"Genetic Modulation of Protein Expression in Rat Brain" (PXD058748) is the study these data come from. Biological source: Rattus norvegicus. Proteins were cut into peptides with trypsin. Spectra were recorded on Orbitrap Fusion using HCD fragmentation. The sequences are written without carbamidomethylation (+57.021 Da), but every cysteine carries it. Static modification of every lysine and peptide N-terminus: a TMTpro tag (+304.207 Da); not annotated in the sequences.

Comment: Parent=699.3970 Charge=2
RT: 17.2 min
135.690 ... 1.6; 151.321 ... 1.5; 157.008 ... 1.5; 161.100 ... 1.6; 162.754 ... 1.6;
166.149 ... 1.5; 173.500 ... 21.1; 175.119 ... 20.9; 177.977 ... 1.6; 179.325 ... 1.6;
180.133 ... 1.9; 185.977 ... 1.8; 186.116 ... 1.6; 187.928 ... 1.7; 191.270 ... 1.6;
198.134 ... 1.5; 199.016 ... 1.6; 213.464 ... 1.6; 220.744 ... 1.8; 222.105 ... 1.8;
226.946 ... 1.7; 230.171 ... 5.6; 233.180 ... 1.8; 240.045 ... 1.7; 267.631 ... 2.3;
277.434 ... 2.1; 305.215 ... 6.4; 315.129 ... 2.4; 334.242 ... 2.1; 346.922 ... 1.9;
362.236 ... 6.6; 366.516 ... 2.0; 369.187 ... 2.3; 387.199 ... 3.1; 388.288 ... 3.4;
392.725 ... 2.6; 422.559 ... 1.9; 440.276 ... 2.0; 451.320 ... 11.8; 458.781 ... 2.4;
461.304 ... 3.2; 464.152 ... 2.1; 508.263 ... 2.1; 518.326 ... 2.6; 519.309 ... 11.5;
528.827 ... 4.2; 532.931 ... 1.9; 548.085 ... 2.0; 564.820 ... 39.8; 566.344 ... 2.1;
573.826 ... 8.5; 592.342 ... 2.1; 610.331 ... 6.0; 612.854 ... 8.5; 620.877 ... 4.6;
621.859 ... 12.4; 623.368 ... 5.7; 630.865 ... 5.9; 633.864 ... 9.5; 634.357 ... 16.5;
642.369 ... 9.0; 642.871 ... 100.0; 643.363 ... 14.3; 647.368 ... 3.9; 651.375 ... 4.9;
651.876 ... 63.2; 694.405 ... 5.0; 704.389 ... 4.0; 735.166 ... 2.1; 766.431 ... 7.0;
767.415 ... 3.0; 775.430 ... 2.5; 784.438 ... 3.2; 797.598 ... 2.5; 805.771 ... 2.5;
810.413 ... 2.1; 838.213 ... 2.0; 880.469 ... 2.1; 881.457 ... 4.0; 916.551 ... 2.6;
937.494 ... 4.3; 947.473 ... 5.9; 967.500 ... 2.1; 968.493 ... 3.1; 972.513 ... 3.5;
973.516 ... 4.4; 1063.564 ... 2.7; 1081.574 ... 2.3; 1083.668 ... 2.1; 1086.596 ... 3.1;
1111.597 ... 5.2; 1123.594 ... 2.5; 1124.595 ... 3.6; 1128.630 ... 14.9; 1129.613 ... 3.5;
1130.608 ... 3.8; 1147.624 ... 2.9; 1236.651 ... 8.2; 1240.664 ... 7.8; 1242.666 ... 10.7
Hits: {"GVGGEAGDK": 0.90}
Formula: C47[13C]14H102N12[15N]4O20; Precursor error: -0.9 ppm; Bonds covered: 7 of 8; From protein: C2 calcium-dependent domain containing 4C (C2cd4c, A0ABK0LDH7); Species: Rattus norvegicus; Order taken from the database: G4-E5
Labelled peaks: 451.320 -> y1 | 566.344 -> y2 | 623.368 -> y3 | 694.405 -> y4 | 880.469 -> y6 | 937.494 -> y7 | 362.236 -> b1 | 461.304 -> b2 | 518.326 -> b3 | 704.389 -> b5 | 775.430 -> b6 | 947.473 -> b8 | 334.242 -> a1 | 305.215 -> tag ion